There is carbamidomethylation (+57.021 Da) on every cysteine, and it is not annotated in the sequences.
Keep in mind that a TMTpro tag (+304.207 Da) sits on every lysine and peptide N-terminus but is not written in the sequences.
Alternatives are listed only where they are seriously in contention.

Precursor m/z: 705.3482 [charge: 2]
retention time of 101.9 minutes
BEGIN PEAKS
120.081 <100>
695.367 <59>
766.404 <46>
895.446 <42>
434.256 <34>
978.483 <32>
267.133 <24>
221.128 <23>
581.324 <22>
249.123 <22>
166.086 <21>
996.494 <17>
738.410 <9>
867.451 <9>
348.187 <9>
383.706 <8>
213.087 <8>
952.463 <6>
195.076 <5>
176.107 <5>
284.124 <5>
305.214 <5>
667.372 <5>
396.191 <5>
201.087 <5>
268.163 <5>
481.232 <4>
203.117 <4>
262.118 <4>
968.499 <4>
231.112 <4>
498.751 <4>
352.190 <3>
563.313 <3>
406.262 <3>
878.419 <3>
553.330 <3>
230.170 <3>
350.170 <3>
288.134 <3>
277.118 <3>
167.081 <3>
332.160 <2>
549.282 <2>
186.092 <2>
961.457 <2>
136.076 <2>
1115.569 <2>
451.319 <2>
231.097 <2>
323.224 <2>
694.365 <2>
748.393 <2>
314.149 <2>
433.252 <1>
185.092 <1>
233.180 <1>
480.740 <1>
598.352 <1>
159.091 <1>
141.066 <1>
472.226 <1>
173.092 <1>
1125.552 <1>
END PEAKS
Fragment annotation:
ion	m/z
y1 +F	166.09
y2 +T	267.13
b1 +E	434.26
b2 +F	581.32
b3 +N	695.37
b4 +A	766.40
b5 +E	895.45
b6 +T	996.49
y2-H2O	249.12
y3-H2O	396.19
b2-H2O	563.31
b4-H2O	748.39
b5-NH3	878.42
b6-H2O	978.48
b7-H2O	1125.55
a1	406.26
a2	553.33
a3	667.37
a4	738.41
a5	867.45
a6	968.50
internal AE-CO	173.09
internal AE	201.09
internal ET-H2O	213.09
internal ET	231.10
internal FN	262.12
internal TFT-H2O	332.16
internal TFT	350.17
immonium F	120.08
whole tag	305.21
Proposed peptides:
* EFNAETFTF 99%
Mods: only the fixed ones
Intensity explained: 80%
Bond coverage: 8 of 8
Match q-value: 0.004
From protein: Albumin (ALB, P02768)
Location: 525-533
Stretches of unproven order: none

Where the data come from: Sample origin: Homo sapiens. The digestion used trypsin. Recorded with HCD fragmentation (instrument: Orbitrap Exploris 480).